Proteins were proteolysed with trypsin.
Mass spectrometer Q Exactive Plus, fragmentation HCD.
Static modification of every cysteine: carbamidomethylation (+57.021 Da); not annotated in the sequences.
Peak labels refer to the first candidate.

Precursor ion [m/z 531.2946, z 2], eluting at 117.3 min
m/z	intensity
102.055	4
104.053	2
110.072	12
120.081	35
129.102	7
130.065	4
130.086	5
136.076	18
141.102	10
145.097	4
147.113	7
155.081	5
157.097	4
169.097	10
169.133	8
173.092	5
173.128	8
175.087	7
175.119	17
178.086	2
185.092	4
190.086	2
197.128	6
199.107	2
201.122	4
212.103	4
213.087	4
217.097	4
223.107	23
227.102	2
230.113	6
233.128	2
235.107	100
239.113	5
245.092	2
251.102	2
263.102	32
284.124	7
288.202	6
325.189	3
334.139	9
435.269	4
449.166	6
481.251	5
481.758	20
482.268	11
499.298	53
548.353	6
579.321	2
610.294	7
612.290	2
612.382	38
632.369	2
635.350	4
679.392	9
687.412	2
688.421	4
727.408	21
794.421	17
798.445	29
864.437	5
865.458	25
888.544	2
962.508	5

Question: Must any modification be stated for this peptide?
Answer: No, none.

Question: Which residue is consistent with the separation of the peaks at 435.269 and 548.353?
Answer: The gap comes to 113.084. The residue that fits is leucine or isoleucine (L/I), residue mass 113.084.

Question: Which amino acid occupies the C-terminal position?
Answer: That is arginine (R).

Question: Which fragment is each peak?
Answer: 175.12 is y1+ +R; 288.20 is y2+ +L; 435.27 is y3+ +F; 548.35 is y4+ +I; 679.39 is y5+ +M; 794.42 is y6+ +D; 865.46 is y7+ +A; 962.51 is y8+ +P; 481.76 is y8++; 197.13 is b2+ +VP; 169.13 is a2+; 284.12 is int(PAD); 104.05 is M immonium; 120.08 is F immonium

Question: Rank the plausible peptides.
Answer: VPADMIFLR
Estimated confidence: 0.99
Competing matches: -
Apparently also in the isolation window: DFADIPNLR (2+, m/z 530.77): 263.10 is b2+; 334.14 is b3+; 449.17 is b4+; 499.30 is y4+; 612.38 is y5+; 727.41 is y6+; 798.45 is y7+